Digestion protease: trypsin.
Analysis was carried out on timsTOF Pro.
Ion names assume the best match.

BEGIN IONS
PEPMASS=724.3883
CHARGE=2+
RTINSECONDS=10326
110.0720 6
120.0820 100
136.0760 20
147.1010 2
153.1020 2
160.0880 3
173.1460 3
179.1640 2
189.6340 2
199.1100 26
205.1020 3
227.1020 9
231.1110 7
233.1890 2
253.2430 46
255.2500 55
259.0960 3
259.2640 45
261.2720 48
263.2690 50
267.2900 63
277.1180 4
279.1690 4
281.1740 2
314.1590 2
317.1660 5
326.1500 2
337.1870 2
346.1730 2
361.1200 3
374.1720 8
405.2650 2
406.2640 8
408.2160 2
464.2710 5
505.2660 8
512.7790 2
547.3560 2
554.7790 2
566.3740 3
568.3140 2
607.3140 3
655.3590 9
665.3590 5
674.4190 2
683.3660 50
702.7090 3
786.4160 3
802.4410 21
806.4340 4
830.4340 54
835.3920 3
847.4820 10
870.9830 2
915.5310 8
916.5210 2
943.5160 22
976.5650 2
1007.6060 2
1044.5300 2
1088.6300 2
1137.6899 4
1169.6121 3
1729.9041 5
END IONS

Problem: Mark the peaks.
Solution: 120.0820 F immonium, 136.0760 Y immonium, 279.1690 y2, 374.1720 int PEF, 406.2640 b1, 408.2160 y3, 505.2660 y4, 665.3590 b3-H2O, 683.3660 b3, 802.4410 a4, 830.4340 b4, 943.5160 b5, 1169.6121 b7

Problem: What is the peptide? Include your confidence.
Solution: (tmtpro)-TYNFLPEFL
Conf.: 98%